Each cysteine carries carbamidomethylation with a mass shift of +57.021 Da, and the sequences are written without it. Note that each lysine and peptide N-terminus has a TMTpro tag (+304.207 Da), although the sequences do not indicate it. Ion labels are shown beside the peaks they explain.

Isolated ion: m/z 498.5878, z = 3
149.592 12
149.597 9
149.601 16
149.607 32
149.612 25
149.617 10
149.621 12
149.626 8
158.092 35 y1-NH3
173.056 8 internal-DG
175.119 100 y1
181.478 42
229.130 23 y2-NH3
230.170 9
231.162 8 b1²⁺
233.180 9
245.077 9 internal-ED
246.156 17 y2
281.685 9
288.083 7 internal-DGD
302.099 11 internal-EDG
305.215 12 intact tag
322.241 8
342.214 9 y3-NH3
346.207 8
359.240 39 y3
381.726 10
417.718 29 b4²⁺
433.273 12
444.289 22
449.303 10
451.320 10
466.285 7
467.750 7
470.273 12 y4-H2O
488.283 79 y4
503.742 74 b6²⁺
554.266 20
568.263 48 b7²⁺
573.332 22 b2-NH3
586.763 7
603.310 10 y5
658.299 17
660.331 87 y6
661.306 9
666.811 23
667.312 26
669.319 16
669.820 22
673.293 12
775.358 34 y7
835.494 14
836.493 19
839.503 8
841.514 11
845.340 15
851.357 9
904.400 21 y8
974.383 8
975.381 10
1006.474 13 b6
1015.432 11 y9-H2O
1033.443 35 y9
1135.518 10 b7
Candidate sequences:
- REEDGDELAR: 0.99
PTMs: only the fixed ones; Molecular formula: C54[13C]7H101N17[15N]2O24; Calculated monoisotopic mass: 1492.7442 Da; Backbone bonds with an ion: 9 of 9; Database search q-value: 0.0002; Neutral mass: 1492.742 Da

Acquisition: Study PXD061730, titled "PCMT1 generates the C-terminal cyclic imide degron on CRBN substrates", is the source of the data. Species listed for the study: Homo sapiens and Mus musculus. Conditions of this sample: run type: fraction series; material: hippocampus; tmt channels: wild type and Crbn knockout mice (4 each); fraction: 10. Proteins were digested with trypsin. The fragmentation method was HCD, and the measurements were made on Orbitrap Eclipse.